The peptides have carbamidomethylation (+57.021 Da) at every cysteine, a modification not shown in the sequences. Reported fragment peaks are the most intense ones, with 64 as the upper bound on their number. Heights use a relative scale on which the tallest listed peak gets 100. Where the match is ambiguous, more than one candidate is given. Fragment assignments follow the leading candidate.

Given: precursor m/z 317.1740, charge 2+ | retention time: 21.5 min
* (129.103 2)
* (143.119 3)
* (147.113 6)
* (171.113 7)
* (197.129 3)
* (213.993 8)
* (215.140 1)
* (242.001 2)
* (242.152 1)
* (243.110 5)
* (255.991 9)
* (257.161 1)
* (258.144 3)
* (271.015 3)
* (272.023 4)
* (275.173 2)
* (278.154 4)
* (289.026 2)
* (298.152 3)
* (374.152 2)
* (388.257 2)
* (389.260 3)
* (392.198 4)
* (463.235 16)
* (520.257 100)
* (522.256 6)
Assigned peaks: 147.113 = y1, 278.154 = y2, 392.198 = y3, 463.235 = y4, 520.257 = y5, 171.113 = b2, 242.152 = b3, 129.103 = y1-H2O, 143.119 = a2, 243.110 = GAN internal, 374.152 = GANM internal
Proposed peptide: LGANMK
Probability: 0.99
Next best: n/a
Modifications: none
Molecular formula: C26H48N8O8S
Calculated monoisotopic mass: 632.3316 Da
Precursor mass error: +2.9 ppm
Matched intensity: 74%
Bond coverage: 5 of 5
Order not shown by the fragments: none

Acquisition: The sample was obtained from Homo sapiens. The digesting enzyme was trypsin. The peptide ions were fragmented by HCD.